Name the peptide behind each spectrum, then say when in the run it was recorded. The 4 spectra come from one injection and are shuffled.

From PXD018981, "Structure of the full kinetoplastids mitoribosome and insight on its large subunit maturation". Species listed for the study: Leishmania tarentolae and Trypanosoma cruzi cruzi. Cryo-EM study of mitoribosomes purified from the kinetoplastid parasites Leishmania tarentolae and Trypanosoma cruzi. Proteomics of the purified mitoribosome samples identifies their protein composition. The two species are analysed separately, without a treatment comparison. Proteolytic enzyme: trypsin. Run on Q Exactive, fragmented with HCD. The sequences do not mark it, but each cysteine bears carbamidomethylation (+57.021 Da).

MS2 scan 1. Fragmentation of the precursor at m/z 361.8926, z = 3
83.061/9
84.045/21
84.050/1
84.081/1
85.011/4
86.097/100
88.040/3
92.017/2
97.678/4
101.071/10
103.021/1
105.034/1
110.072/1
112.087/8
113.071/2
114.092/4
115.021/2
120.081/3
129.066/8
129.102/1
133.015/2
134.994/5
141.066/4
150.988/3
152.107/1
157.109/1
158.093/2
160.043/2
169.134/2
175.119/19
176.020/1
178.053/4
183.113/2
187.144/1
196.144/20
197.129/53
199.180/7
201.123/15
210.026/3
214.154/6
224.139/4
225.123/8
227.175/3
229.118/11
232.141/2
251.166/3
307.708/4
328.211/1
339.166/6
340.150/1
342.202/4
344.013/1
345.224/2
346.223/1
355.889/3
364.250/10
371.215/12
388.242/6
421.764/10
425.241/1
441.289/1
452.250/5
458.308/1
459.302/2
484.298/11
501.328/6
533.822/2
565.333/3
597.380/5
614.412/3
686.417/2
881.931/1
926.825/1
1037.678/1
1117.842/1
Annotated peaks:
175.119,y1 +R
388.242,y3 +GR
501.328,y4 +L
251.166,y4++
614.412,y5 +L
307.708,y5++
364.250,y6++ +L
421.764,y7++ +D
157.109,y1-H2O
158.093,y1-NH3
371.215,y3-NH3
484.298,y4-NH3
597.380,y5-NH3
224.139,b2-H2O
225.123,b2-NH3
339.166,b3-H2O
340.150,b3-NH3
452.250,b4-H2O
565.333,b5-H2O
101.071,a1
214.154,a2
355.889,precursor-H2O+++
199.180,LL-CO internal
201.123,LD-CO internal
227.175,LL internal
229.118,LD internal
342.202,LDL internal
84.045,immonium Q-NH3
86.097,immonium L/I
88.040,immonium D
112.087,immonium R-NH3
Sequences that fit:
1. QLDLLLGRR (confidence 0.99)
tR = 85.5 min

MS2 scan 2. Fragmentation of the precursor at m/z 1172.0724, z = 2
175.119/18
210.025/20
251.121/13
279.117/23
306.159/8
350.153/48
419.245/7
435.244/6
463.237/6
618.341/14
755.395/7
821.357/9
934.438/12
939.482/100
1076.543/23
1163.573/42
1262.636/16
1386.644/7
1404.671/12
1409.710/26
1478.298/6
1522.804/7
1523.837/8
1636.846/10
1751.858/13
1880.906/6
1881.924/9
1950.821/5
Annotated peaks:
175.119,y1 +R
306.159,y2 +M
419.245,y3 +I
618.341,y5 +AQ
755.395,y6 +H
939.482,y8 +PS
1076.543,y9 +H
1163.573,y10 +S
1262.636,y11 +V
1409.710,y12 +F
1522.804,y13 +I
1636.846,y15 +GG
1751.858,y16 +D
1880.906,y17 +E
279.117,b2 +MF
350.153,b3 +A
463.237,b4 +L
821.357,b8
934.438,b9 +I
1404.671,b13
1386.644,b13-H2O
251.121,a2
435.244,a4
1881.924,y17 M+1
Sequences that fit:
1. MFALEDGGIFVSHPSHAQIMR (confidence 0.99)
tR = 117.7 min

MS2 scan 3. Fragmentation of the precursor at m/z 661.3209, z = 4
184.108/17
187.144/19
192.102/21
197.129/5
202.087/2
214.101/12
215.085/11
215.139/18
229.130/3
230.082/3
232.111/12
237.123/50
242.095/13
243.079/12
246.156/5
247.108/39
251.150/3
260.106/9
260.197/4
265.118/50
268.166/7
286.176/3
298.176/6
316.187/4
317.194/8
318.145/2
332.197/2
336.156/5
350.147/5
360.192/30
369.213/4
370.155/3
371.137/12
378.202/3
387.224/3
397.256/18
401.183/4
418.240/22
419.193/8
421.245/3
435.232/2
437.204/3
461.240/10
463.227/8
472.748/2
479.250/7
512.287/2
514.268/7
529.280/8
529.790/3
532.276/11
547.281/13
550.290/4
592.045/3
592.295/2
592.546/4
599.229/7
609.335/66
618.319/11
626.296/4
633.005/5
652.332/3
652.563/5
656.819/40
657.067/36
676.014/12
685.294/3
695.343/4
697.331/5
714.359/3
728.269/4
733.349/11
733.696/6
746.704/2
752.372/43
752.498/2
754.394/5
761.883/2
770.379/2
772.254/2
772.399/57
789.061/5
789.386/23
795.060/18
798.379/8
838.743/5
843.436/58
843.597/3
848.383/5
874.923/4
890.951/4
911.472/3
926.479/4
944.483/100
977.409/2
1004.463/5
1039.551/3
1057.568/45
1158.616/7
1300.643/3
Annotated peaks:
246.156,y2 +AR
317.194,y3 +A
418.240,y4 +T
547.281,y5 +E
618.319,y6 +A
733.349,y7 +D
848.383,y8 +D
977.409,y9 +E
1300.643,y12 +PLL
633.005,y17+++
676.014,y18+++ +E
714.359,y19+++ +D
752.372,y21+++ +GG
795.060,y22+++ +Q
838.743,y23+++ +M
260.106,b2 +QM
229.130,y2-NH3
529.280,y5-H2O
890.951,y16-NH3++
242.095,b2-H2O
243.079,b2-NH3
370.155,b3-H2O
371.137,b3-NH3
599.229,b6-H2O
728.269,b7-H2O
1004.463,b18-NH3++
232.111,a2
656.819,precursor-H2O++++
657.067,precursor-NH3++++
Sequences that fit:
1. QMQGGDEVGQRRPLLEDDAETAAR (confidence 0.99)
Probable second peptide in the scan: YTITAYPDHIK (2+), giving y2 260.197, b2 265.118, b3 378.202, y3 397.256, b4 479.250, b5 550.290, y5 609.335, y6 772.399, y7 843.436, y8 944.483, y9 1057.568, y10 1158.616
tR = 74.0 min

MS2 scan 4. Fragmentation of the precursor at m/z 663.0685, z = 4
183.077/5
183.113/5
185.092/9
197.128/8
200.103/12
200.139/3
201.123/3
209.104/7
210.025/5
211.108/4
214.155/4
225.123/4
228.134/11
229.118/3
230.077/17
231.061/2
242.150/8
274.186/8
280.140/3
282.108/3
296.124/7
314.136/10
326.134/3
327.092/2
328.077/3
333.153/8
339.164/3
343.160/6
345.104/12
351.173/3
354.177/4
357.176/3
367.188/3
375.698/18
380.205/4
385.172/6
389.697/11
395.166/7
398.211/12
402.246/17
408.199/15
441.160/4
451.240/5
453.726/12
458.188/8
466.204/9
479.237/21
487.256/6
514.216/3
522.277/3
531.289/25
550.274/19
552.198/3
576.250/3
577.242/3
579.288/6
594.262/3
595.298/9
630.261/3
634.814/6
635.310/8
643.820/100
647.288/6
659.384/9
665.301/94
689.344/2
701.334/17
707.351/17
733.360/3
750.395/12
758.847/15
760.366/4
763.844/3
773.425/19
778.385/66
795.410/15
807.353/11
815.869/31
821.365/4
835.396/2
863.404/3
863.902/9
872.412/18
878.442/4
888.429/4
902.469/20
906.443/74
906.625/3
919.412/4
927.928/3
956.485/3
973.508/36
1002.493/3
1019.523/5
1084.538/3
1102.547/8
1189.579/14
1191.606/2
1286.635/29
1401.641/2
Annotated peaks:
274.186,y2 +VR
402.246,y3 +Q
531.289,y4 +E
659.384,y5 +K
773.425,y6 +N
902.469,y7 +E
973.508,y8 +A
487.256,y8++
1102.547,y9 +E
1189.579,y10 +S
595.298,y10++
1286.635,y11 +P
643.820,y11++
701.334,y12++ +D
758.847,y13++ +D
815.869,y14++ +N
872.412,y15++ +L
200.103,b2 +AQ
408.199,b4 +AH
479.237,b5 +A
550.274,b6 +A
665.301,b7 +D
333.153,b7++
778.385,b8 +L
389.697,b8++
906.443,b9 +Q
453.726,b9++
1019.523,b10 +L
956.485,y8-NH3
1084.538,y9-H2O
634.814,y11-H2O++
635.310,y11-NH3++
807.353,y14-NH3++
863.404,y15-H2O++
863.902,y15-NH3++
927.928,y16-NH3++
183.077,b2-NH3
647.288,b7-H2O
888.429,b9-H2O
1002.493,b10-NH3
380.205,a4
451.240,a5
522.277,a6
878.442,a9
185.092,PS internal
200.139,LN-CO internal
201.123,DL-CO internal
209.104,AH internal
214.155,LQ-CO internal
228.134,LN internal
229.118,DL internal
230.077,ND internal
231.061,DD internal
242.150,LQ internal
280.140,AHA internal
296.124,PSE-H2O internal
314.136,PSE internal
343.160,LND internal
345.104,NDD internal
357.176,DLQ internal
385.172,PSEA internal
395.166,HAAD internal
458.188,LNDD internal
514.216,PSEAE internal
Sequences that fit:
1. AQAHAADLQLNDDPSEAENKEQVR (confidence 0.99)
tR = 65.6 min